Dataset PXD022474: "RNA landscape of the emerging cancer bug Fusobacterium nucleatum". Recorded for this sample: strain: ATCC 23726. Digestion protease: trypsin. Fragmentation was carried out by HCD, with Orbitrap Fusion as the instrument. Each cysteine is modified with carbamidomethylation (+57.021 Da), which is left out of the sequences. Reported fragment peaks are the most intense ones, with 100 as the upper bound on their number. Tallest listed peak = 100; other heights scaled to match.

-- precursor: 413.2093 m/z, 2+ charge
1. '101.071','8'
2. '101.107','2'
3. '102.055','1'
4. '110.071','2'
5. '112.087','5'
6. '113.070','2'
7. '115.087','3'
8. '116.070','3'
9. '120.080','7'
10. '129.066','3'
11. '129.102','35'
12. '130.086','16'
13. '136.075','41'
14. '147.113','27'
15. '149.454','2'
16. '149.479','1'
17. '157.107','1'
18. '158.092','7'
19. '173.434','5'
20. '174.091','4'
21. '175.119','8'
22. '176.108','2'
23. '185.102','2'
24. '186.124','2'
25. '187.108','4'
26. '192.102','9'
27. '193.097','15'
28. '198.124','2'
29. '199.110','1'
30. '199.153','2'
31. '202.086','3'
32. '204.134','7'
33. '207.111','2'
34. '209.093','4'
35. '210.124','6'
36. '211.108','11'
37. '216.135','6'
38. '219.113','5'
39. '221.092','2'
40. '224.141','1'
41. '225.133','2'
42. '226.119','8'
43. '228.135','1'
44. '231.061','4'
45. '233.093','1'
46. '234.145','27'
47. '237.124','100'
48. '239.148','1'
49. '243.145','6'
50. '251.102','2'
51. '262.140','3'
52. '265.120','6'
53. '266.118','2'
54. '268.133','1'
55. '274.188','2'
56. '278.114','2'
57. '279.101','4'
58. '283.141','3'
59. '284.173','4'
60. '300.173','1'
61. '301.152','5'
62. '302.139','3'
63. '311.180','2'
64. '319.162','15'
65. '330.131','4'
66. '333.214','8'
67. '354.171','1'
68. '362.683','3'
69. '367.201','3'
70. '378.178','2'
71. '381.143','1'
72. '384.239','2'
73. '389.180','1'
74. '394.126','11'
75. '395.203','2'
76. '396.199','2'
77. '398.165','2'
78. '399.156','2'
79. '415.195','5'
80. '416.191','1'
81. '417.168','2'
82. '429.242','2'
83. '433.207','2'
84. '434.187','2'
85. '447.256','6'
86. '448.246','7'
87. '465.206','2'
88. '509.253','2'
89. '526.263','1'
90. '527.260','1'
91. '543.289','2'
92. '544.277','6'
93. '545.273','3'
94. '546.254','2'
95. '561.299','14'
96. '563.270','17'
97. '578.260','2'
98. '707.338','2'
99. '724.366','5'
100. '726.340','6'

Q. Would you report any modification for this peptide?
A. No reportable modification.

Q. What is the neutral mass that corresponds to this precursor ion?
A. (m/z − 1.00728) × 2 = 824.404 Da.

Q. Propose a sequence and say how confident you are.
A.
1. TYNKGDK: confident

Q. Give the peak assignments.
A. 101.107 imm. K | 129.102 y1-H2O | 130.086 y1-NH3 | 136.075 imm. Y | 147.113 y1 | 186.124 internal KG | 237.124 a2 | 243.145 internal NK | 262.140 y2 | 265.120 b2 | 278.114 internal YN | 301.152 y3-H2O | 302.139 y3-NH3 | 319.162 y3 | 354.171 y6-NH3++ | 362.683 y6++ | 415.195 internal NKGD | 429.242 y4-H2O | 447.256 y4 | 543.289 y5-H2O | 544.277 y5-NH3 | 561.299 y5 | 707.338 y6-NH3 | 724.366 y6

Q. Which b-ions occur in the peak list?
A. b2.